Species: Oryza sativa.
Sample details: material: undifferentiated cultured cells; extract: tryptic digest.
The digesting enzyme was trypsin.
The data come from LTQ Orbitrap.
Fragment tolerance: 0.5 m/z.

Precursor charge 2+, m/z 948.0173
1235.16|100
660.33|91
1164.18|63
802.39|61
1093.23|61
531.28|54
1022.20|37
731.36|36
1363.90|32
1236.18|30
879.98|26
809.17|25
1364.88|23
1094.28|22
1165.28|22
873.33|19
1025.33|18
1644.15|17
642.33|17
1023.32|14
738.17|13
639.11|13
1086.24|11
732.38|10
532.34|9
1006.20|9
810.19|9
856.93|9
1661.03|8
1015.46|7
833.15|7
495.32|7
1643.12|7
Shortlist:
- (ac)-AAAAAVAAVAAAAAAAEPTVSK (90%)
Molecular formula: C82H139N23O28
Precursor mass error: +2.1 ppm
Matched intensity: 65%
Bond coverage: 9 of 21
Source protein: 10-deacetylbaccatin III-10-O-acetyl transferase-like (Os01g0615200, A0A0P0V588)
Protein positions: 2-23
Neutral mass: 1894.020 Da
Order not shown by the fragments: A1-A8, P18-K22
What each peak is: y6 660.33, b15 1164.18, y8 802.39, b14 1093.23, y5 531.28, b13 1022.20, y7 731.36, b10 809.17, b14 iso1 1094.28, b15 iso1 1165.28, y9 873.33, b13 iso1 1023.32, b9 738.17, b8 639.11, y12 1086.24, y7 iso1 732.38, y5 iso1 532.34, b10 iso1 810.19, y11 1015.46